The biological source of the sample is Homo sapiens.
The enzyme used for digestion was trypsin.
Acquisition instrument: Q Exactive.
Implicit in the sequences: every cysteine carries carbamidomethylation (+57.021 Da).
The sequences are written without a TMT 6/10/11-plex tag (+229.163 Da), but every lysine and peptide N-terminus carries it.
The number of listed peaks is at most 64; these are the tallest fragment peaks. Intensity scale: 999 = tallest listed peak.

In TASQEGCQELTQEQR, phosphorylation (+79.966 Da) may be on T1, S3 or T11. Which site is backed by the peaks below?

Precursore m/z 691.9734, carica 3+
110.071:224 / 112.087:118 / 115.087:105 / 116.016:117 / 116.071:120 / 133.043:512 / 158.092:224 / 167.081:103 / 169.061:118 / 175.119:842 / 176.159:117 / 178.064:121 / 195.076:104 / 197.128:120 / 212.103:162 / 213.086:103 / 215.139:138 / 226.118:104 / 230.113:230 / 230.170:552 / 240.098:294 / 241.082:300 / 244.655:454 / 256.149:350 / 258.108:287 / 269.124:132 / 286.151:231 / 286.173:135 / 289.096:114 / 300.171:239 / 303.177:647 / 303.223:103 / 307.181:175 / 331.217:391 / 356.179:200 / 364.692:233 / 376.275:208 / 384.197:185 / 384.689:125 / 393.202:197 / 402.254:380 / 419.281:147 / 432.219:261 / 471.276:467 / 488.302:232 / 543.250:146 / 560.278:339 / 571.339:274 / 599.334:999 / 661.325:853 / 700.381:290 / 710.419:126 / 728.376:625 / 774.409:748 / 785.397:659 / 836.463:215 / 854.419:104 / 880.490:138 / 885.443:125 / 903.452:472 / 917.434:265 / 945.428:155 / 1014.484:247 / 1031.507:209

TAS(+79.97)QEGCQELTQEQR, with S3 as the site. b(1) at 331.217 and b(2) at 402.254 will fit S3 but will not fit T1. Looking at y(5) at 661.325, y(6) at 774.409 and y(7) at 903.452, the match is with S3, not with T11.

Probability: 0.99
Annotated peaks:
* 175.119 = y(1)
* 303.177 = y(2)
* 432.219 = y(3)
* 560.278 = y(4)
* 661.325 = y(5)
* 774.409 = y(6)
* 903.452 = y(7)
* 1031.507 = y(8)
* 331.217 = b(1)
* 402.254 = b(2)
* 158.092 = y(1)-NH3
* 286.151 = y(2)-NH3
* 543.250 = y(4)-NH3
* 885.443 = y(7)-H2O
* 1014.484 = y(8)-NH3
* 471.276 = b(3)-H3PO4
* 599.334 = b(4)-H3PO4
* 728.376 = b(5)-H3PO4
* 785.397 = b(6)-H3PO4
* 945.428 = b(7)-H3PO4
* 303.223 = a(1)
* 197.128 = int LT-H2O
* 212.103 = int TQ-H2O
* 215.139 = int LT
* 230.113 = int TQ
* 240.098 = int QE-H2O
* 258.108 = int QE
* 289.096 = int CQ
* 112.087 = imm(R-NH3)
* 133.043 = imm(C(cam))
* 230.170 = intact tag